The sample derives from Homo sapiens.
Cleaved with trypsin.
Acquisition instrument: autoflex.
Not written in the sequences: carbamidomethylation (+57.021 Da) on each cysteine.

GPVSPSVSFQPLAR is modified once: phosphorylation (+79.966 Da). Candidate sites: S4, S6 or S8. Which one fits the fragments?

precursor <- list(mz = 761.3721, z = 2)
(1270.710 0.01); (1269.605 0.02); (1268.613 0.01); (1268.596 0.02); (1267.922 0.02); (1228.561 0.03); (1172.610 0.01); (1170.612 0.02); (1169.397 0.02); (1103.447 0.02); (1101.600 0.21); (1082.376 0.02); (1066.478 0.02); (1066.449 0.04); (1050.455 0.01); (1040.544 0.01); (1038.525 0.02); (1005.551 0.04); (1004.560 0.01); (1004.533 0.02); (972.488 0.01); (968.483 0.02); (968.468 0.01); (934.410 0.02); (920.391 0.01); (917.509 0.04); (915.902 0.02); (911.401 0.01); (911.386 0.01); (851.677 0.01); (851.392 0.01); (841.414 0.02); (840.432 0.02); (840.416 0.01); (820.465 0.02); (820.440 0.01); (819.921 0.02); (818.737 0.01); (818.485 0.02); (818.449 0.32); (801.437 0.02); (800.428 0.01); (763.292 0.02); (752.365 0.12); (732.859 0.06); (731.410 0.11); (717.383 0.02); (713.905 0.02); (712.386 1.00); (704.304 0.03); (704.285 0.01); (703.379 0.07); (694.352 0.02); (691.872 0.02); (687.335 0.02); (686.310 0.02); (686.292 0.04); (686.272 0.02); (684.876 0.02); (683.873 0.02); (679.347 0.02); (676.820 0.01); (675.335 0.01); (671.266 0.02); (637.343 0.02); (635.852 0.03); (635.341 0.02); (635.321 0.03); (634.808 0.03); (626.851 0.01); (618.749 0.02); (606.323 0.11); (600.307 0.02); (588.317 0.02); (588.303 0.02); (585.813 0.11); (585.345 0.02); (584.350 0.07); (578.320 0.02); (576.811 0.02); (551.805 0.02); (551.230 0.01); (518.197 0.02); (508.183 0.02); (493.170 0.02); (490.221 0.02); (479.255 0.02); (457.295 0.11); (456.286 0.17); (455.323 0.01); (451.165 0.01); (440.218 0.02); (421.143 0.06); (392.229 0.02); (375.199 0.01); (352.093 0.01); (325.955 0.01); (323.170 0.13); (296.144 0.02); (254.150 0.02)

ion(s): b4 at 421.143, b5 at 518.197 and y10 at 1101.600 | fits: S4 | does not fit: S6. Looking at b4 at 421.143, y7 at 818.449 and y10 at 1101.600, the match is with S4, not with S8. The modification is placed on S4, which gives GPVS(ph)PSVSFQPLAR.

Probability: 99%
Fragment annotation: 254.150 = b3 | 323.170 = b4-H3PO4 | 421.143 = b4 | 456.286 = y4 | 518.197 = b5 | 584.350 = y5 | 585.813 = y11-H3PO4(2+) | 606.323 = b7-H3PO4 | 634.808 = y11(2+) | 635.341 = y12-H3PO4(2+) | 675.335 = y12-H2O(2+) | 683.873 = y13-H3PO4(2+) | 686.292 = b7-H2O | 704.304 = b7 | 712.386 = p-H3PO4(2+) | 731.410 = y6 | 732.859 = y13(2+) | 752.365 = p-H2O(2+) | 800.428 = y7-H2O | 801.437 = y7-NH3 | 818.449 = y7 | 840.432 = b9-H3PO4 | 917.509 = y8 | 920.391 = b9-H2O | 968.483 = b10-H3PO4 | 1004.560 = y9 | 1066.449 = b10 | 1101.600 = y10 | 1170.612 = y11-H3PO4 | 1268.596 = y11 | 1269.605 = y11 13C